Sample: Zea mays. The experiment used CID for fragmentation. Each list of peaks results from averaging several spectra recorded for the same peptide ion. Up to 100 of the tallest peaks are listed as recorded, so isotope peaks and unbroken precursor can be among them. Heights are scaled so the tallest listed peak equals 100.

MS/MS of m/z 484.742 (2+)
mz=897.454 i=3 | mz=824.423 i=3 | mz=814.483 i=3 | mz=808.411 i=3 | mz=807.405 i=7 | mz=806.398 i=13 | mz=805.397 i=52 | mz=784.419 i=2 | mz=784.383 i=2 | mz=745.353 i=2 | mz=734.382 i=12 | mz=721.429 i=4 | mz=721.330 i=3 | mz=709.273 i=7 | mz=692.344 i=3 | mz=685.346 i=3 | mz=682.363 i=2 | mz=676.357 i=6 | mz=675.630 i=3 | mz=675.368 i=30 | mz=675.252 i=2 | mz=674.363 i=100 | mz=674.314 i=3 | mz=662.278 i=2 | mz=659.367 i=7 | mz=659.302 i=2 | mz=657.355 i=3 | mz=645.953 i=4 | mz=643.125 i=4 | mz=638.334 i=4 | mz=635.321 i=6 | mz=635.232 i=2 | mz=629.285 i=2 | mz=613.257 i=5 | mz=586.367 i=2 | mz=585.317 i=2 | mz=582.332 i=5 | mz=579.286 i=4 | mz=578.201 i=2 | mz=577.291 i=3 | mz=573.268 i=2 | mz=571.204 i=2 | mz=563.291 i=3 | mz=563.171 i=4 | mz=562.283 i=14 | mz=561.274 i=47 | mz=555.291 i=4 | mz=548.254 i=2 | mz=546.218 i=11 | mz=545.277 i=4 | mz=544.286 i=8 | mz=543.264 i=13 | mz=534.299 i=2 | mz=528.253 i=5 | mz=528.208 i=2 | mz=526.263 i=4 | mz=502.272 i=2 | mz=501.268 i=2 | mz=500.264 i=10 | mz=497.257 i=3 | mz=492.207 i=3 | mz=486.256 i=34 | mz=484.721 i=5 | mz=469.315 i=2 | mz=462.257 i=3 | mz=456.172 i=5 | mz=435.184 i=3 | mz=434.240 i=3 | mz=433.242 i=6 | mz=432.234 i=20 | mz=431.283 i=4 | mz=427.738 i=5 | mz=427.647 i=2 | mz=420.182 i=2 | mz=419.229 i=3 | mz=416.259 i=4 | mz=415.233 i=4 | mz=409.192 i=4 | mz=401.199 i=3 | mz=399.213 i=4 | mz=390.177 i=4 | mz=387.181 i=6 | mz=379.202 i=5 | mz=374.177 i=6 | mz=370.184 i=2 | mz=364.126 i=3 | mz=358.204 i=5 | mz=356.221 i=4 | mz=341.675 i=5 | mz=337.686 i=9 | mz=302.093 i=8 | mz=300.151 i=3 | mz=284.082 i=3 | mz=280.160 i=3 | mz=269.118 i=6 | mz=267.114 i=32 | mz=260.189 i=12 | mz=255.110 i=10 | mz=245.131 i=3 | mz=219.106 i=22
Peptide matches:
1. YMIEGDLK (0.99)
PTMs: none | Molecular formula: C43H69N9O14S | Matched intensity: 53% | Residues the ladder does not order: G5-D6, L7-K8
Matched peaks: 674.363 y6, 805.397 y7, 561.274 y5, 267.114 a2, 675.368 y6 isotope, 432.234 y4, 562.283 y5 isotope, 806.398 y7 isotope, 543.264 y5-H2O, 260.189 y2, 337.686 y6^2, 302.093 int. EGD, 709.273 b6, 807.405 y7 2nd isotope, 433.242 y4 isotope, 390.177 b3-H2O, 563.291 y5 2nd isotope, 434.240 y4 2nd isotope, 808.411 y7 3rd isotope, 245.131 int. MI, 657.355 y6-NH3, 300.151 int. IEG, 284.082 int. EGD-H2O